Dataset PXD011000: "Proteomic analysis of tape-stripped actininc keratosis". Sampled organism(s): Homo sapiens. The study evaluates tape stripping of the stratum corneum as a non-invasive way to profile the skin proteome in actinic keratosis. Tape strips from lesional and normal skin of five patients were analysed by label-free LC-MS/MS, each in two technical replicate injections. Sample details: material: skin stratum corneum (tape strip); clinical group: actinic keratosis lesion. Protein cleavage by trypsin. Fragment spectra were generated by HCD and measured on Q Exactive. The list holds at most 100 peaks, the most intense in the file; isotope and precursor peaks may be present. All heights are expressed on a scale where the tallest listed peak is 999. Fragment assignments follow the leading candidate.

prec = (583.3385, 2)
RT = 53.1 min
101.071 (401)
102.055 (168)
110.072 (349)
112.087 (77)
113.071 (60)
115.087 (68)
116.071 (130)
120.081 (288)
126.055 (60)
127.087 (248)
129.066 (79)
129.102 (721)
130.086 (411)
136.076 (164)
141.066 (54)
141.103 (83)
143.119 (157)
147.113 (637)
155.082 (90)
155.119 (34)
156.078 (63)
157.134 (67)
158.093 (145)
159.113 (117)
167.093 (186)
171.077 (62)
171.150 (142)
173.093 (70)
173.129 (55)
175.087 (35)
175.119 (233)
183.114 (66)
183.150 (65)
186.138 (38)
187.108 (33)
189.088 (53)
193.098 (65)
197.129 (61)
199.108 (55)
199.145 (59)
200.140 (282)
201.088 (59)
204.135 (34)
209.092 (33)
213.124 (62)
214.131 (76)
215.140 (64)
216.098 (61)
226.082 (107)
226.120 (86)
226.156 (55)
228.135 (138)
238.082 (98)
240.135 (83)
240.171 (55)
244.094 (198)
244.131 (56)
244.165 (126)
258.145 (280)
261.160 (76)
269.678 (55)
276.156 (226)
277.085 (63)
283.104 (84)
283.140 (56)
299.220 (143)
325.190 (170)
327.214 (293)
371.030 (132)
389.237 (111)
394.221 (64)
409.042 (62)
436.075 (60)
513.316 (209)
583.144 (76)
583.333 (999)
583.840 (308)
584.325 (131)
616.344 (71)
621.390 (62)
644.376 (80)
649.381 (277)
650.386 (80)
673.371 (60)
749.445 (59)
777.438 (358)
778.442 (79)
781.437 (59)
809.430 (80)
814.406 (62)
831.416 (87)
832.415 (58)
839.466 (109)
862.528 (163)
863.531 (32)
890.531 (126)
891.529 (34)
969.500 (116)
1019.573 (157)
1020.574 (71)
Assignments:
101.071  Q immonium
102.055  E immonium
112.087  R-17 immonium
129.102  y1-18
130.086  y1-17
147.113  y1
186.138  a1
214.131  b1
258.145  y2-18
261.160  b4(2+)
276.156  y2
299.220  a2
325.190  b5(2+)
327.214  b2
389.237  y3
649.381  b5
650.386  b5 M+1
749.445  a6
777.438  b6
778.442  b6 M+1
839.466  y7
862.528  a7
863.531  a7 M+1
890.531  b7
891.529  b7 M+1
1019.573  b8
1020.574  b8 M+1
Ranked matches:
1. [Carbamidomethyl]-RLPPQQIEK | 80%
Precursor neutral mass: 1164.662 Da